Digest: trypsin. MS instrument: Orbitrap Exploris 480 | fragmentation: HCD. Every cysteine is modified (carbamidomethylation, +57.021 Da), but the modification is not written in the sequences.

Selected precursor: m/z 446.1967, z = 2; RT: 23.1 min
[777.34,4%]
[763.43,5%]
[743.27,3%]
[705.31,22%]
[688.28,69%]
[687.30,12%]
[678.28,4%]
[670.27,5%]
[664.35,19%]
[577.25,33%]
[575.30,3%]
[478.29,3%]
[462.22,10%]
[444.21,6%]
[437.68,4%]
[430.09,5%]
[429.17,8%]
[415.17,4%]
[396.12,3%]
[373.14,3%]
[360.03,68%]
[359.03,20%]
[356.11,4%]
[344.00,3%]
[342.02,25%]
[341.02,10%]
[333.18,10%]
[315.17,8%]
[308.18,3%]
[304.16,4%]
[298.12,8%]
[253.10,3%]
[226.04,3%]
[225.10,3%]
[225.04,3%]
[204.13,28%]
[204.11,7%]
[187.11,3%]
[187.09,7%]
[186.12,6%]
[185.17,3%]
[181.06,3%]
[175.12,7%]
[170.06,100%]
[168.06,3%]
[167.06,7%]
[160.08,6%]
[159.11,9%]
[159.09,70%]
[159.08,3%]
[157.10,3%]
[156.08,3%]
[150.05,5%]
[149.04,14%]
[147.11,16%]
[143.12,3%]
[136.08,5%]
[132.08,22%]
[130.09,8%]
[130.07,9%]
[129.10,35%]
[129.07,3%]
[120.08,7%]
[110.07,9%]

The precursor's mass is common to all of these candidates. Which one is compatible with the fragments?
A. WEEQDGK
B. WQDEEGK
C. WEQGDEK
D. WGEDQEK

Candidate B. Matched b and y ions stand at 3 for A, 6 for B, 2 for C and 2 for D.

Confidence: 0.99
Fragment matches: 129.10 (y1-H2O); 130.09 (y1-NH3); 147.11 (y1); 159.09 (immonium W); 186.12 (y2-H2O); 187.11 (y2-NH3); 204.13 (y2); 298.12 (b2-NH3); 315.17 (y3-H2O); 333.18 (y3); 373.14 (int QDE); 437.68 (prec-NH3²⁺); 444.21 (y4-H2O); 462.22 (y4); 577.25 (y5); 687.30 (y6-H2O); 688.28 (y6-NH3); 705.31 (y6)